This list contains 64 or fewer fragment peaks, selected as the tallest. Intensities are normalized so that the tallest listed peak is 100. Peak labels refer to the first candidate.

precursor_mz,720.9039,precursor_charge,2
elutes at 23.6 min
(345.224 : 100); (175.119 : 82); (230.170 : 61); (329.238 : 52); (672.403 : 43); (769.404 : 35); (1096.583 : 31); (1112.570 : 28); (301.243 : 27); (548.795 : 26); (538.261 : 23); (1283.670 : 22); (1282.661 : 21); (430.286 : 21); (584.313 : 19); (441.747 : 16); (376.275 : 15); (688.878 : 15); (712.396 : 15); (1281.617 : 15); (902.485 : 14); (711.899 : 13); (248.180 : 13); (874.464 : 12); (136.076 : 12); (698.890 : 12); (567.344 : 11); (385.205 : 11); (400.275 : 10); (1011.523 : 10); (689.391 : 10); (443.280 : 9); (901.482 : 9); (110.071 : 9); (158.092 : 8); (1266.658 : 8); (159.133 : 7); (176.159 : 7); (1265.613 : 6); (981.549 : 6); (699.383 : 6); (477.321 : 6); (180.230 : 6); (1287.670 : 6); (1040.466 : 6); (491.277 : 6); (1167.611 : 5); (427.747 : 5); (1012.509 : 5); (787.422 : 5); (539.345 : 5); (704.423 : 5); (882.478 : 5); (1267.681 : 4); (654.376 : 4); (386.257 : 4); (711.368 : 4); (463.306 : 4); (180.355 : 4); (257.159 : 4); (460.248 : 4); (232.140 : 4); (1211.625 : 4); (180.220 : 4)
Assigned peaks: 175.119 -> y1 +R, 345.224 -> y3 +AV, 460.248 -> y4 +D, 672.403 -> y6 +LV, 787.422 -> y7 +D, 874.464 -> y8 +S, 1011.523 -> y9 +H, 1112.570 -> y10 +T, 329.238 -> b1 +(tmt)-V, 430.286 -> b2 +T, 567.344 -> b3 +H, 654.376 -> b4 +S, 769.404 -> b5 +D, 385.205 -> b5^2+, 882.478 -> b6 +L, 441.747 -> b6^2+, 981.549 -> b7 +V, 491.277 -> b7^2+, 1096.583 -> b8 +D, 548.795 -> b8^2+, 1167.611 -> b9 +A, 584.313 -> b9^2+, 158.092 -> y1-17, 257.159 -> y2-17, 301.243 -> a1, 539.345 -> a3, 711.899 -> prec-18^2+, 712.396 -> prec-17^2+, 110.071 -> imm(H), 230.170 -> intact tag
Putative peptide: (tmt)-VTHSDLVDAVR
Estimated confidence: 99%
Mods: a TMT 6/10/11-plex tag on the N-terminus | Elemental formula: C59[13C]4H106N17[15N]O20 | Calculated mass: 1439.7935 Da | Precursor error: -0.2 ppm | Intensity explained: 69% | Backbone bonds with an ion: 10 of 10 | Protein: S-adenosylmethionine synthase (metK, A0A6P1ZJX8) | Position in protein: 198-208 | Protein's organism: Oceanidesulfovibrio marinus | Precursor neutral mass: 1439.793 Da | Specificity: one end was not made by the enzyme | Stretches of unproven order: none

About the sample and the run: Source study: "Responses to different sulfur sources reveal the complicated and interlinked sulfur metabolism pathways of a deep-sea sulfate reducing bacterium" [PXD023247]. Taxon: Oceanidesulfovibrio marinus. Proteolysis: trypsin. Instrument: Q Exactive Plus; fragmentation: HCD.